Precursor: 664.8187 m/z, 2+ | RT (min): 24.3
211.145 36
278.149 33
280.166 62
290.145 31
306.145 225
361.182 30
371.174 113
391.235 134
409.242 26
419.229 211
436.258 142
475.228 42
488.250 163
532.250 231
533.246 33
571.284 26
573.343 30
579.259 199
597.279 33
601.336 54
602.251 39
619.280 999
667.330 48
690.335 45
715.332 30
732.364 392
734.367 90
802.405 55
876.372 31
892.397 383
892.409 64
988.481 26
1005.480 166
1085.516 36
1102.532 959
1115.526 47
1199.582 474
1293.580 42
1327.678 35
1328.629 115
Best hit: EPPLC(+57.02)ISGNADR [0.99]
Modified residues: carbamidomethylation on C5
Molecular formula: C54H89N17O20S
Mass error: +2.9 ppm
Intensity explained: 80%
Cleavages seen: 10 of 11
Measured neutral mass: 1327.623 Da
Ion assignments: 211.145 [PL internal], 290.145 [y2], 306.145 [b3-H2O], 361.182 [y3], 371.174 [PLC(+57.02) internal], 419.229 [b4-H2O], 475.228 [y4], 532.250 [y5], 579.259 [b5-H2O], 597.279 [b5], 602.251 [y6-NH3], 619.280 [y6], 715.332 [y7-NH3], 732.364 [y7], 892.397 [y8], 1005.480 [y9], 1085.516 [y10-NH3], 1102.532 [y10], 1199.582 [y11], 1328.629 [precursor]

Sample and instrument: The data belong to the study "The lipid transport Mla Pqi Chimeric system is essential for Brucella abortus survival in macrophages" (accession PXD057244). The sample was prepared from Brucella abortus. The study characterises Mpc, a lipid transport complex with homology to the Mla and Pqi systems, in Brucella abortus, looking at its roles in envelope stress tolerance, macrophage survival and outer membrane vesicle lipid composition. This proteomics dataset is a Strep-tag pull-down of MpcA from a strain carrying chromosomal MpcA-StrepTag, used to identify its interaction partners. Cells lysed with DDM buffer and sonicated; avidin blocking; MpcA-StrepTag affinity purification on MagStrep XT beads; FASP tryptic digestion; LC-MS/MS on a timsTOF Pro. Experimental condition: material: cell lysate; extract: Strep-tag affinity pull-down of MpcA (MagStrep XT beads). Proteolysis: trypsin. Acquired on timsTOF Pro.